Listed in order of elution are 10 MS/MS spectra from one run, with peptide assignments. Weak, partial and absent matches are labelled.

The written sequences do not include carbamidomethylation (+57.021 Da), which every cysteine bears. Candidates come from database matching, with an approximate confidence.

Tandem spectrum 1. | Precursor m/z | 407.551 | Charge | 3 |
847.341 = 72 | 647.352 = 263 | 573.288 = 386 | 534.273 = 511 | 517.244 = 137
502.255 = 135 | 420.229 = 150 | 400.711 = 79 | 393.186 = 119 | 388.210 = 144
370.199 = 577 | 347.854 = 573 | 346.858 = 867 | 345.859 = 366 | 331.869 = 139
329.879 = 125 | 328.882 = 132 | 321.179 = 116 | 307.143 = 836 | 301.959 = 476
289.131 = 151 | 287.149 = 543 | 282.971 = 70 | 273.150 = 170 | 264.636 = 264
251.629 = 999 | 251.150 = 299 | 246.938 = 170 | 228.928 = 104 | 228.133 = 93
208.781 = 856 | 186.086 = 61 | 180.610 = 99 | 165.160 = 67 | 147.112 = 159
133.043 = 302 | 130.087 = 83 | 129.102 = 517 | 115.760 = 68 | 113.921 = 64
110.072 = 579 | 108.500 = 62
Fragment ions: 110.072 = immonium H, 129.102 = y1-H2O, 130.087 = y1-NH3, 133.043 = immonium C(cam), 147.112 = y1, 186.086 = internal NA, 228.133 = internal LN, 251.150 = b2, 251.629 = b4++, 287.149 = b5++, 289.131 = y2-H2O, 307.143 = y2, 370.199 = b3-H2O, 388.210 = b3, 400.711 = b7++, 420.229 = y3, 502.255 = b4, 517.244 = y4-NH3, 534.273 = y4, 573.288 = b5, 647.352 = y5
Putative IDs:
1) HLHNALNLCK at M+1	0.99
Cleavages seen: 8 of 9
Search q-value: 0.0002

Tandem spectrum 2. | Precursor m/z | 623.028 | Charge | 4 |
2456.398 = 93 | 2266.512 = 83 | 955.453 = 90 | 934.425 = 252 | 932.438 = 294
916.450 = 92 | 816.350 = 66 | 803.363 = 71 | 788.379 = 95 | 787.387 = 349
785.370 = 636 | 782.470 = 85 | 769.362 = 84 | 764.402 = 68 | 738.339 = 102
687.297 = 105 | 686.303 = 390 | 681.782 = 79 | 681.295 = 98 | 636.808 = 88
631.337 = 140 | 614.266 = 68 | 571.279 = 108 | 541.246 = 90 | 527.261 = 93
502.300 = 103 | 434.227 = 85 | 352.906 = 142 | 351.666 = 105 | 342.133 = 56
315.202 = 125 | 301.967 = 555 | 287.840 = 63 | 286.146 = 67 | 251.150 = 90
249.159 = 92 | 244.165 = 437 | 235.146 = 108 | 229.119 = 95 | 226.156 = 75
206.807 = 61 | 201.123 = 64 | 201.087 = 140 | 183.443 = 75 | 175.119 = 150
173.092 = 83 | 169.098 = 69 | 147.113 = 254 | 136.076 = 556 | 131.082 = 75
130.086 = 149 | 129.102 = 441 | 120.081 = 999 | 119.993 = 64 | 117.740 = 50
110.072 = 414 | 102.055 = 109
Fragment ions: 102.055 = immonium E, 110.072 = immonium H, 120.081 = immonium F, 129.102 = y1-H2O, 130.086 = y1-NH3, 131.082 = a2, 147.113 = y1, 201.123 = y2-NH3, 286.146 = y5++, 351.666 = y6++, 434.227 = y4, 527.261 = b9++, 571.279 = y5, 785.370 = b7-H2O, 803.363 = b7, 916.450 = b8
Putative IDs:
1) GTPFRDELHINEDM(ox)DMHESAK at M+1	0.75
2) GTPFRDELHINEDMDM(ox)HESAK at M+1	0.10
Same sequence; the site is what is uncertain.

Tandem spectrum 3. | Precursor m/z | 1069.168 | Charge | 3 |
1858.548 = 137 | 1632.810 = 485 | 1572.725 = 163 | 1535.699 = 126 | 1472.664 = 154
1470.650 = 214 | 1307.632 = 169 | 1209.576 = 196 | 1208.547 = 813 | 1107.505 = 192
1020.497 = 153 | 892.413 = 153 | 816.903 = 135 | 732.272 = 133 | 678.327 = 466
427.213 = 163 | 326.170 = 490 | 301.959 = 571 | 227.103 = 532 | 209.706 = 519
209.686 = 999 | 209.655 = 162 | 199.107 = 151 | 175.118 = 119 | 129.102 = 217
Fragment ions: 129.102 = y1-H2O, 326.170 = internal PEV, 678.327 = y6, 816.903 = y15++, 892.413 = y8, 1020.497 = y9, 1107.505 = y10, 1208.547 = y11, 1307.632 = y12, 1470.650 = b13, 1632.810 = y15
Putative IDs:
1) MEDNGKPEDNQLVTPEVVTSQDVSVEESK at M+2	0.85
Cleavages seen: 8 of 28
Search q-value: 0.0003

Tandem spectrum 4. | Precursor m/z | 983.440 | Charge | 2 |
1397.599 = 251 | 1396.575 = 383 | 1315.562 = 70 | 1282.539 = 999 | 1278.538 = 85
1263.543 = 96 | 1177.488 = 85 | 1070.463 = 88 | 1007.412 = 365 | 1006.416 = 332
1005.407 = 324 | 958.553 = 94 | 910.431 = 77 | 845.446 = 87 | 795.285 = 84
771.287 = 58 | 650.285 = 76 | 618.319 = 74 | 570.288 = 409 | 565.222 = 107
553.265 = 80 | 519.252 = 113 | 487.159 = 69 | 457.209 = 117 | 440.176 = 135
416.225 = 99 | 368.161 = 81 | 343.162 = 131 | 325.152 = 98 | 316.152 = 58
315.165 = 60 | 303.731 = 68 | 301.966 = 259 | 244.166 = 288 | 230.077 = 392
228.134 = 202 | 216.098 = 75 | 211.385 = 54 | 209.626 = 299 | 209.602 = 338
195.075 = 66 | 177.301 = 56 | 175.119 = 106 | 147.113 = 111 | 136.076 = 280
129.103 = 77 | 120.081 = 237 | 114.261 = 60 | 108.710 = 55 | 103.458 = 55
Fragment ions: 136.076 = immonium Y, 175.119 = y1, 216.098 = internal SQ, 228.134 = internal LN, 230.077 = b2, 315.165 = a3, 316.152 = internal EVS, 325.152 = b3-H2O, 343.162 = b3, 440.176 = b4-NH3, 457.209 = b4, 487.159 = internal NPDC, 519.252 = y4, 553.265 = b5-NH3, 570.288 = b5, 618.319 = y5, 910.431 = y7, 1070.463 = y8, 1282.539 = y10, 1396.575 = y11
Putative IDs:
1) NN(deam)LNLNPDCYEVSQER	0.75
2) N(deam)NLNLNPDCYEVSQER	0.25
Same sequence; the site is what is uncertain.

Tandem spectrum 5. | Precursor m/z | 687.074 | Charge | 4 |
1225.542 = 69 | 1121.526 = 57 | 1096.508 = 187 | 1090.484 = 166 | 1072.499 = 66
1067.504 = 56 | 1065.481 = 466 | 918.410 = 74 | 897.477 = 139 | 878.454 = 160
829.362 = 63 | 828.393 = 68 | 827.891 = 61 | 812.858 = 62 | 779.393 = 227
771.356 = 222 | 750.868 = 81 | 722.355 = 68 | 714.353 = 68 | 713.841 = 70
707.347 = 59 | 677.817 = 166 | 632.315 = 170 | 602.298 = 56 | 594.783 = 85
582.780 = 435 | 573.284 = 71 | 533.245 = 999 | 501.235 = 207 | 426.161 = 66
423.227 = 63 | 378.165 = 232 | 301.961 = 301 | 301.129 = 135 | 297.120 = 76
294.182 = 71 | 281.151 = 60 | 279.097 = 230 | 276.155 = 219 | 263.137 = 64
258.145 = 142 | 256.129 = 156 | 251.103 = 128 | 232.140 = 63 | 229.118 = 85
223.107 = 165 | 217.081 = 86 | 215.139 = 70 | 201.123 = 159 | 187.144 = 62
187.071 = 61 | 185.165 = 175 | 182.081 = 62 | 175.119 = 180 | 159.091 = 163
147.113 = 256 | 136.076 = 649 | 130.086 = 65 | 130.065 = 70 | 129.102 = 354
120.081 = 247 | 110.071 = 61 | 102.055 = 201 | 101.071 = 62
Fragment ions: 102.055 = immonium E, 110.071 = immonium H, 136.076 = immonium Y, 175.119 = y1, 378.165 = internal DYV, 533.245 = y10++, 573.284 = b5, 582.780 = y11++, 602.298 = y6, 632.315 = y12++, 713.841 = y13++, 771.356 = y14++, 827.891 = y15++, 828.393 = y15++ isotope, 918.410 = b8, 1065.481 = y10, 1090.484 = b10
Putative IDs:
1) DKESLESETALDYVVPNDHGNNAAR at M+1	0.90
Cleavages seen: 10 of 24
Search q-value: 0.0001

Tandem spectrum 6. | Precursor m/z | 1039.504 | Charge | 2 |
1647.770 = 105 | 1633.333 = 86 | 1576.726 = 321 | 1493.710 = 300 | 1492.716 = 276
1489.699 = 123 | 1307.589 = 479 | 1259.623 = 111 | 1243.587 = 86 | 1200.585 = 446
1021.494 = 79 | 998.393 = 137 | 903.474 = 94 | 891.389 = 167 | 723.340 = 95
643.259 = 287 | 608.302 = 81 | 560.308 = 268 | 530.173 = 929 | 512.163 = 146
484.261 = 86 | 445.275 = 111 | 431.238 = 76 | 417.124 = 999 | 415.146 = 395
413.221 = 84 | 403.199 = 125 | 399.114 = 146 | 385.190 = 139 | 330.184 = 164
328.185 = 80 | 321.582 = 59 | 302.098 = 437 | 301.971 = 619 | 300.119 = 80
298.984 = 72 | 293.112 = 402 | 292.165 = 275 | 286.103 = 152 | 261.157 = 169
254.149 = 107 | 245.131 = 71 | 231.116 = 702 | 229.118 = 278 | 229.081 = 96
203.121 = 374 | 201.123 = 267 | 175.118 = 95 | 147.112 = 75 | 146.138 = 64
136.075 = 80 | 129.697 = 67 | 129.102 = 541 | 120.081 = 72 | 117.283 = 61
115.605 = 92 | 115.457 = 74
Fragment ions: 129.102 = y1-H2O, 147.112 = y1, 203.121 = a2, 231.116 = b2, 261.157 = y2, 330.184 = b3, 413.221 = b4-H2O, 431.238 = b4, 445.275 = y4, 484.261 = b5-H2O, 560.308 = y5, 903.474 = y8, 1489.699 = y13, 1576.726 = y14, 1647.770 = y15
Putative IDs:
1) MVVTASN(deam)DLNEETIDALNK	0.60
2) MVVTASNDLN(deam)EETIDALNK	0.35
Same sequence; the site is what is uncertain.

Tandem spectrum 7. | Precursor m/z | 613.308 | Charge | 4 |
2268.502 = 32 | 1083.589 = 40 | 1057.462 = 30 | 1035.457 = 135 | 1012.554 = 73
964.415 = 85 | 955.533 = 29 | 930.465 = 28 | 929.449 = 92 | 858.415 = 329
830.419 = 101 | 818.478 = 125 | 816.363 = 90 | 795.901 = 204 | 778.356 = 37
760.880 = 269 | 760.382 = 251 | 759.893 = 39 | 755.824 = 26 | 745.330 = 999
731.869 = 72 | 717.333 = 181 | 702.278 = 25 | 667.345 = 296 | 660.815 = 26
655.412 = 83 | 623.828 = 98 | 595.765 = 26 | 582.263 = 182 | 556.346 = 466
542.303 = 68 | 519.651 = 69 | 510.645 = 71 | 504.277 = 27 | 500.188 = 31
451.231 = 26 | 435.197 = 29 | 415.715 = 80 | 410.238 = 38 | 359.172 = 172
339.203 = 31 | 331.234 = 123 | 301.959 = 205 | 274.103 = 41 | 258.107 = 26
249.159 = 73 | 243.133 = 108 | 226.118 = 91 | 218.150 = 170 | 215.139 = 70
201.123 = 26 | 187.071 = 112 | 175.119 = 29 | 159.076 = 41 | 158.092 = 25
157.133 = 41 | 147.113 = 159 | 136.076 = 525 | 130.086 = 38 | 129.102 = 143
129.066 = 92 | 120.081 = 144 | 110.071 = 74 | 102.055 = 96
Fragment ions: 102.055 = immonium E, 110.071 = immonium H, 120.081 = immonium F, 129.066 = internal AG, 129.102 = y1-H2O, 130.086 = y1-NH3, 136.076 = immonium Y, 147.113 = y1, 159.076 = internal GE-CO, 187.071 = internal GE, 201.123 = y2-NH3, 218.150 = y2, 226.118 = internal PQ, 258.107 = internal AGE, 274.103 = internal GES, 331.234 = y3, 339.203 = internal PQL, 410.238 = internal PQLA, 435.197 = b3, 542.303 = y10++, 556.346 = y5, 582.263 = b4, 623.828 = y11++, 655.412 = y6, 667.345 = y12++, 717.333 = a5, 731.869 = y13++, 745.330 = b5, 760.382 = y14++, 760.880 = y14++ isotope, 795.901 = y15++, 818.478 = y7, 830.419 = a6, 858.415 = b6, 929.449 = b7, 955.533 = y8, 1012.554 = y9, 1083.589 = y10
Putative IDs:
1) YRDFYIAGESYAGHYVPQLAK at M+2	0.99
Cleavages seen: 17 of 20
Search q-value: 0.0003

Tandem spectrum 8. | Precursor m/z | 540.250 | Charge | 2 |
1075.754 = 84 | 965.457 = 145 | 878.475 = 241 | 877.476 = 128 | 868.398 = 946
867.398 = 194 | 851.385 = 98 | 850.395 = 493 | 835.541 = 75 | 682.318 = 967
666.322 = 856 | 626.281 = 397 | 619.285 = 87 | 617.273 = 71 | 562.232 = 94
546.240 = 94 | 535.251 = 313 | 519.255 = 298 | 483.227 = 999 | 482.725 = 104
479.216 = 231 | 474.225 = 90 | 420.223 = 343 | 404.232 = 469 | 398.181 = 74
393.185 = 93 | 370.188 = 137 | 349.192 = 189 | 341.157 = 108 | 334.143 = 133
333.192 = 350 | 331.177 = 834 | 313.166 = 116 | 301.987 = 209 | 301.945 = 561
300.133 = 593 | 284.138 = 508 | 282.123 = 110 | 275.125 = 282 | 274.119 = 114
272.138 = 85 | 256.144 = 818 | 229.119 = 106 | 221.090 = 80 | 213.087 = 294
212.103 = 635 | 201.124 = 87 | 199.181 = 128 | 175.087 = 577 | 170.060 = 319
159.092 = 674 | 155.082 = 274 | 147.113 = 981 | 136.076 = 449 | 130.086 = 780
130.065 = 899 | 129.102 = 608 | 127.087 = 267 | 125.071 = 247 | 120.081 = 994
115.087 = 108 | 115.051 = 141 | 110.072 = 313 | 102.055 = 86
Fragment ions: 115.051 = b2, 120.081 = immonium F, 129.102 = y1-H2O, 130.086 = y1-NH3, 147.113 = y1, 159.092 = immonium W, 212.103 = b3, 331.177 = y2-H2O, 334.143 = internal FDA, 349.192 = y2, 370.188 = a4, 398.181 = b4, 420.223 = y3, 474.225 = y7-H2O++, 483.227 = y7++, 535.251 = y4, 617.273 = internal PWFDA, 682.318 = y5, 850.395 = y6-H2O, 851.385 = y6-NH3, 868.398 = y6, 965.457 = y7
Putative IDs:
1) GGPWFDAW(ox)K	0.55
2) GGPW(ox)FDAWK	0.15
Same sequence; the site is what is uncertain.

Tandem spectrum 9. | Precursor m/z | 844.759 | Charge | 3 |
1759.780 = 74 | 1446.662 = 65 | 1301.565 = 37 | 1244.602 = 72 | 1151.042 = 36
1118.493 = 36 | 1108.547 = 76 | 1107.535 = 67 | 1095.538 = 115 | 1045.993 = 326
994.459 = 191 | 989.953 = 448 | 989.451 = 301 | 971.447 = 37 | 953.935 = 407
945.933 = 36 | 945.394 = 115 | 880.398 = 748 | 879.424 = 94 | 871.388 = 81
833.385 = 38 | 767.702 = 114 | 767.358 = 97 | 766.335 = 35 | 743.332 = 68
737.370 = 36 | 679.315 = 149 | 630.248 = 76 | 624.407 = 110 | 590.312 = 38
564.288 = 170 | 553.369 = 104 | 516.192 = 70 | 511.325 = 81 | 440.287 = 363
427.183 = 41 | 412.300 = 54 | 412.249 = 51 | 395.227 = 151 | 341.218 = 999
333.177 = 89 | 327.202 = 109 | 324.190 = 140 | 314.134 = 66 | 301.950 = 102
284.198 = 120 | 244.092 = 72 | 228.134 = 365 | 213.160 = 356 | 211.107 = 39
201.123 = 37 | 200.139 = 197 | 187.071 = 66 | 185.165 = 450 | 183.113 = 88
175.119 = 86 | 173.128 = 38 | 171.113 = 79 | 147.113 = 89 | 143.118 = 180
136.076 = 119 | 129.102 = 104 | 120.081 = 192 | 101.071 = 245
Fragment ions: 101.071 = immonium Q, 120.081 = immonium F, 173.128 = internal IS-CO, 175.119 = y1, 183.113 = internal IS-H2O, 185.165 = a2, 200.139 = internal VQ-CO, 201.123 = internal IS, 213.160 = b2, 228.134 = internal VQ, 244.092 = internal DQ, 284.198 = internal VLA, 314.134 = internal PTD, 324.190 = b3-NH3, 327.202 = internal VQV, 341.218 = b3, 440.287 = b4, 516.192 = internal PTDSD, 553.369 = b5, 564.288 = y4, 624.407 = b6, 679.315 = y5, 871.388 = y15-H2O++, 880.398 = y15++, 953.935 = y16++, 989.451 = y17++, 989.953 = y17++ isotope, 994.459 = y8, 1045.993 = y18++, 1107.535 = y9, 1108.547 = y9 isotope, 1151.042 = y20-NH3++, 1244.602 = y10, 1446.662 = y12, 1759.780 = y15
Putative IDs:
1) IVQVLAFPTDSDHLISDDQFNR at M+2	0.99
Cleavages seen: 13 of 21
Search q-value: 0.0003

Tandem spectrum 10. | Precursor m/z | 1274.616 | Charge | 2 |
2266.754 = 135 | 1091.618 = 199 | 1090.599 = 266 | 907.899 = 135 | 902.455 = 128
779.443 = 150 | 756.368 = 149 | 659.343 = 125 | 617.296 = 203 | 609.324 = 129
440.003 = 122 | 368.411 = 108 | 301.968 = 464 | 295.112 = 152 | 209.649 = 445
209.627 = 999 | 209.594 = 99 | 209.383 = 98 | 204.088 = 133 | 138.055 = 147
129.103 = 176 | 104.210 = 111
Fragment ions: 129.103 = y1-H2O, 295.112 = b2, 609.324 = y5, 779.443 = y7, 1090.599 = y10
Putative IDs:
1) FM(ox)YDKFDTTYQPTIGIDFLSK at M+2	0.60

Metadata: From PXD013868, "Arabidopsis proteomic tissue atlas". Derived from Arabidopsis thaliana. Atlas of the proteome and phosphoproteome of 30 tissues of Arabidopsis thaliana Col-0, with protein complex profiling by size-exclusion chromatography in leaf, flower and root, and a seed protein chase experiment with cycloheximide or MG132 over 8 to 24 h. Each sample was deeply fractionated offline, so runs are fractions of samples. Sample details: strain: Columbia-0; genotype: wild type. Digestion enzyme: trypsin. The instrument in this experiment was Q Exactive HF; ions were fragmented by HCD.